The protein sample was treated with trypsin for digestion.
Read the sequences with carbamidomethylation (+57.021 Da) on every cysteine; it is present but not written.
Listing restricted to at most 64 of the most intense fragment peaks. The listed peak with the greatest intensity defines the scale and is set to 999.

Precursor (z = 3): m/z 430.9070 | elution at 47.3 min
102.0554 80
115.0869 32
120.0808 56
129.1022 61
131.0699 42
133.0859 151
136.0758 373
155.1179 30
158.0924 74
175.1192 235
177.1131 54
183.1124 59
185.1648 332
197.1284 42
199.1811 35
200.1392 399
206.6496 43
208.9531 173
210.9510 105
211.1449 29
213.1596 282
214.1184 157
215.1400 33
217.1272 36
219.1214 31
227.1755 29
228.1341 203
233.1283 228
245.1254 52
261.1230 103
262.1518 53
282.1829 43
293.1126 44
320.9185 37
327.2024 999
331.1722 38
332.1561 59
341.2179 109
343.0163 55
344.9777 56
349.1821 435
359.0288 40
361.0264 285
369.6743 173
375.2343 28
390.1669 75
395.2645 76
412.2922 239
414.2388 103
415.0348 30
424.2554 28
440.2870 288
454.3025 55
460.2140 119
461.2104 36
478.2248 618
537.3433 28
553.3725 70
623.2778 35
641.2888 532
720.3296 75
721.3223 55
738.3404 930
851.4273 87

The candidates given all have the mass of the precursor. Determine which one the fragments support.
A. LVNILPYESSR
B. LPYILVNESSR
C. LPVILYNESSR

Select A (LVNILPYESSR).

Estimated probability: 0.99
Interpreted peaks: 102.0554: imm(E), 136.0758: imm(Y), 158.0924: y1-NH3, 175.1192: y1, 185.1648: a2, 199.1811: int IL-CO, 200.1392: int NI-CO, 211.1449: int LP, 213.1596: b2, 214.1184: int VN, 227.1755: int IL, 228.1341: int NI, 233.1283: int PY-CO, 245.1254: y2-NH3, 261.1230: int PY, 262.1518: y2, 293.1126: int YE, 327.2024: b3, 331.1722: y3-H2O, 332.1561: y3-NH3, 341.2179: int NIL, 349.1821: y3, 369.6743: y6++, 390.1669: int PYE, 412.2922: a4, 440.2870: b4, 460.2140: y4-H2O, 478.2248: y4, 553.3725: b5, 623.2778: y5-H2O, 641.2888: y5, 720.3296: y6-H2O, 738.3404: y6, 851.4273: y7